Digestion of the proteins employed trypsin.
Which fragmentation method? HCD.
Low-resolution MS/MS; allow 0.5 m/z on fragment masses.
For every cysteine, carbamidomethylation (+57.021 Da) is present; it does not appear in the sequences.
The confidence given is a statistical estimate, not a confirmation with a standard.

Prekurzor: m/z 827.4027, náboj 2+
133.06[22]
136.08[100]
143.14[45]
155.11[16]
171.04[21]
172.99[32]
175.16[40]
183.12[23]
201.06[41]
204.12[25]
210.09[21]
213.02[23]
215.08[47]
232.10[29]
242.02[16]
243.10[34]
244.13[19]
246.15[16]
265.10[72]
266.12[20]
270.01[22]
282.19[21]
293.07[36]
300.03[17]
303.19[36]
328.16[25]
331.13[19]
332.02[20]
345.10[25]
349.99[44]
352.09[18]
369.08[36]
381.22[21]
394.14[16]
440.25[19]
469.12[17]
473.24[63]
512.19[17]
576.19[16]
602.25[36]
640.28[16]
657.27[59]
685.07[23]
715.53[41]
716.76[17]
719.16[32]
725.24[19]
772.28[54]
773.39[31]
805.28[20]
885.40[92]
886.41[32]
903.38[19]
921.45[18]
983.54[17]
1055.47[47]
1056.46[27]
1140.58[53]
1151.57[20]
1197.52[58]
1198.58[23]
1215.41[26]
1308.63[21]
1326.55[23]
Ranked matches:
1. VDIEGPDVNLEGPDGK (low, 50%)
2. VDLEGPDVNLEGPDGK (low, 50%)
Mass alone cannot separate the I and L versions.
Observed mass: 1652.791 Da
Explained peaks for the first candidate:
204.12  y2
215.08  b2
328.16  b3
473.24  y5
602.25  y6
715.53  y7
921.45  b9-H2O
1140.58  y11
1197.52  y12
1198.58  y12+i
1308.63  y13-H2O
1326.55  y13